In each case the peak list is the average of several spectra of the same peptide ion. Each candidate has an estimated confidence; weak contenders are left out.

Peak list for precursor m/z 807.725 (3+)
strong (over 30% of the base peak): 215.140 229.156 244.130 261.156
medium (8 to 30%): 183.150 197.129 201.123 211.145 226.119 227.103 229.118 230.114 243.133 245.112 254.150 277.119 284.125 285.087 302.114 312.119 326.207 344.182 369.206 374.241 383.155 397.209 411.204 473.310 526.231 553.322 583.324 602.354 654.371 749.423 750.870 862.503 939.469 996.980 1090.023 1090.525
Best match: EIWDYLTHDEQELFEVINK - very high, 99%
Modifications: none
Elemental formula: C111H161N25O36
Theoretical neutral mass: 2420.1536 Da
Explained intensity: 61%
Backbone bonds with an ion: 10 of 18
Stretches of unproven order: E1-I2, Y5-T7, H8-E12, N18-K19
Assignments: 201.123 = int(EV-CO) | 215.140 = a2 | 229.118 = int(EV) | 243.133 = b2 | 244.130 = y2-NH3 | 261.156 = y2 | 277.119 = int(FE) | 302.114 = int(WD) | 374.241 = y3 | 411.204 = b3-H2O | 473.310 = y4 | 526.231 = b4-H2O | 602.354 = y5 | 749.423 = y6 | 750.870 = y12++ | 862.503 = y7 | 939.469 = y15++ | 996.980 = y16++ | 1090.023 = y17++ | 1090.525 = y17++ isotope

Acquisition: The biological material was derived from Escherichia coli. Precursor fragmentation: HCD.